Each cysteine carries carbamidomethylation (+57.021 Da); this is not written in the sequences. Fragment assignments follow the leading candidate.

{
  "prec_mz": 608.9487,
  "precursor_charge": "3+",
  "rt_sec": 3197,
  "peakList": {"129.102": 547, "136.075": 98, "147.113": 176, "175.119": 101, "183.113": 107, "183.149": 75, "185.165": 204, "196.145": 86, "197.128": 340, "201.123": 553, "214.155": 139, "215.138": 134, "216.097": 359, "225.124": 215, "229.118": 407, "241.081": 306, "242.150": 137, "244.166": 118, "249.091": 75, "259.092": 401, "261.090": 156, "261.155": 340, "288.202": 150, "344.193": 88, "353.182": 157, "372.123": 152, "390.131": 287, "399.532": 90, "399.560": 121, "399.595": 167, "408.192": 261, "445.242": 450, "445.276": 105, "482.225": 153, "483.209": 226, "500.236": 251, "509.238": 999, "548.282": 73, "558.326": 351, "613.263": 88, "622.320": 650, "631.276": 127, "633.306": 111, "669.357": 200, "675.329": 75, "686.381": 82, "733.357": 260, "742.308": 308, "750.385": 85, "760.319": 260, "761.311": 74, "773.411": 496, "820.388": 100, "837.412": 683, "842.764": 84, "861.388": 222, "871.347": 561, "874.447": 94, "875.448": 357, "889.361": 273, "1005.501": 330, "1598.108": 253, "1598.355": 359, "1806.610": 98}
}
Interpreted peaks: 509.24 [y4+], 837.41 [y7+], 622.32 [y5+], 871.35 [b7-H2O+], 201.12 [internal EV-CO], 129.10 [y1-H2O+], 773.41 [y7-CH4SO+], 445.24 [y4-CH4SO+], 229.12 [internal EV], 259.09 [internal EE], 216.10 [internal SQ], 558.33 [y5-CH4SO+], 261.16 [y2+], 197.13 [internal IT-H2O], 742.31 [b6-H2O+], 241.08 [internal EE-H2O], 390.13 [internal EEM], 889.36 [b7+], 408.19 [y3+], 733.36 [y6-NH3+], 760.32 [b6+], 500.24 [b4+], 483.21 [b4-NH3+], 225.12 [b2-NH3+], 147.11 [y1+], 353.18 [b3-H2O+], 261.09 [internal EM], 482.23 [b4-H2O+], 372.12 [internal EEM-H2O], 214.16 [a2+], 242.15 [b2+], 215.14 [internal IT], 631.28 [b5+], 820.39 [y7-NH3+], 613.26 [b5-H2O+], 344.19 [y3-CH4SO+], 750.39 [y6+], 686.38 [y6-CH4SO+], 249.09 [internal TM[Oxidation]]
Peptide candidates:
* QLEEMEEVSQITM[Oxidation]NK (0.99)
Modified residues: oxidation on M13; Molecular formula: C74H125N19O30S2; Error: -2.1 ppm; Bonds covered: 12 of 14; Observed mass: 1823.824 Da

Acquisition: Material from Schistosoma mansoni was analysed. Sample conditions: material: esophageal fragment of adult worm; time: adult, 45 days after mouse infection. The proteins were cleaved with trypsin. These spectra were measured on Q Exactive HF.